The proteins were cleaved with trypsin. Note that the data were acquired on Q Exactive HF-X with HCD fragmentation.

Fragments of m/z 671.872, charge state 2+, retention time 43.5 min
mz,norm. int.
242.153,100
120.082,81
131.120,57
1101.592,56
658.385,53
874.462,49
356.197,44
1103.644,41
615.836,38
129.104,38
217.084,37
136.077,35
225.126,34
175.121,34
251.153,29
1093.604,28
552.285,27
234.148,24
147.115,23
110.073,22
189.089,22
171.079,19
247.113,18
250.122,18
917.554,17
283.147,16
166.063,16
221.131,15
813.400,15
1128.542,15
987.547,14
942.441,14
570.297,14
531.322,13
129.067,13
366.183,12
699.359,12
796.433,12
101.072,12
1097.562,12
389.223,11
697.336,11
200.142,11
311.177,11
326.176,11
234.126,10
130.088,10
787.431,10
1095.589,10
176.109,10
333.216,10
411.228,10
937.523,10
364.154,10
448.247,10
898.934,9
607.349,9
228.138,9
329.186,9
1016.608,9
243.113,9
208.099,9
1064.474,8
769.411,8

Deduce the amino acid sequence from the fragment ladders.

The 2+ precursor ion, m/z 671.872, has neutral mass 1341.729 Da.

In the y series, reading runs from the C-terminus and begins at water plus a proton (19.018):
y1 147.115: +128.097 = K
y2 234.148: +87.033 = S
y3 333.216: +99.068 = V
y4 448.247: +115.031 = D
y6 658.385: +210.138 = perhaps L/I + P (order unknown)
y7 787.431: +129.046 = E
y8 874.462: +87.031 = S
y9 987.547: +113.085 = L/I
y10 1101.592: +114.045 = N
Difference between MH+ and the last y ion: 241.14 = perhaps L/I + Q (order unknown)

b-ion ladder, read starting at the N-terminus, from a single proton (1.007):
b2 242.153: +241.146 = perhaps L/I + Q (order unknown)
b3 356.197: +114.044 = N

Partial sequence: [241.146]NLSE[210.138]DVSK. Leu and Ile weigh the same, so both are written L.

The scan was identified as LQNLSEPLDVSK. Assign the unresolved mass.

The gap of 241.146 is LQ, calculated 241.143.
The gap of 210.138 is PL, calculated 210.137.
Peptide mass: 1341.714 Da (calculated).

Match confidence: firm
Fragment annotation:
mz,ion
242.153,b2
1101.592,y10
658.385,y6
874.462,y8
356.197,b3
129.104,y1-H2O
225.126,b2-NH3
234.148,y2
147.115,y1
987.547,y9
101.072,imm Q
326.176,PLD internal
130.088,y1-NH3
787.431,y7
333.216,y3
448.247,y4
Probable second peptide in the scan: TDFAGQHQSVENFYVDR, 3+, precursor 671.65. Ions: y1 175.121, b2 217.084, b3 364.154, y4 552.285, y5 699.359, y6 813.400, y7 942.441, y9 1128.542